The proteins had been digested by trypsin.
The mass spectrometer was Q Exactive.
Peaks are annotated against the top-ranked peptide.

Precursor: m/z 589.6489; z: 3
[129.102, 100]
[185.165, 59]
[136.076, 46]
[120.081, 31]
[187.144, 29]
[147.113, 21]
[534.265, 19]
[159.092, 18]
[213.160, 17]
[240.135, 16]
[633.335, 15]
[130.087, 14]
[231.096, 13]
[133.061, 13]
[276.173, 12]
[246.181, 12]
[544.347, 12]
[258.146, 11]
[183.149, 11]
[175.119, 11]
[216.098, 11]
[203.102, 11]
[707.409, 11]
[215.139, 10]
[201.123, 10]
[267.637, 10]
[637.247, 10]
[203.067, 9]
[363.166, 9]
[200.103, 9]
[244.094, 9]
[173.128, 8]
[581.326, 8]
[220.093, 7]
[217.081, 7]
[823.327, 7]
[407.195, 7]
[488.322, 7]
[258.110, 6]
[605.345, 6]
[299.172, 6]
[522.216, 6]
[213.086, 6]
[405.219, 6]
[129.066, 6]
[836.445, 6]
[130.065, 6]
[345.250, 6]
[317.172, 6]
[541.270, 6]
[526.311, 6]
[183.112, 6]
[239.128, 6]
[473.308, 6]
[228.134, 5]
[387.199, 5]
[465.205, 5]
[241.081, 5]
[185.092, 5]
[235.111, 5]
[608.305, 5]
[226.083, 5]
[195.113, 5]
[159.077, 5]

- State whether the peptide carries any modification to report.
  No, nothing to report.

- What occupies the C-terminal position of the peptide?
  The residue is lysine (K).

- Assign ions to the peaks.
  Imm-F at 120.08; y1-H2O at 129.10; y1-NH3 at 130.09; Imm-Y at 136.08; y1 at 147.11; y3++ at 173.13; a2 at 185.17; b2 at 213.16; y2 at 246.18; int AQV at 299.17; y3 at 345.25; int YAQ at 363.17; y4 at 473.31; b4 at 488.32; y5 at 544.35; y6 at 707.41; y7 at 836.45

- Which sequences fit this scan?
  1) LVFKEEGQEYAQVVK (0.99)

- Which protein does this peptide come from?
  Eukaryotic translation initiation factor 1A (AA0117_g11173, A0A177D7F6, Alternaria alternata), residues 26 to 40 (not unique: other genes encoding it, 2).

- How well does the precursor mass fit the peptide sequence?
  With a calculated m/z of 589.6490, the error comes to -0.1 ppm.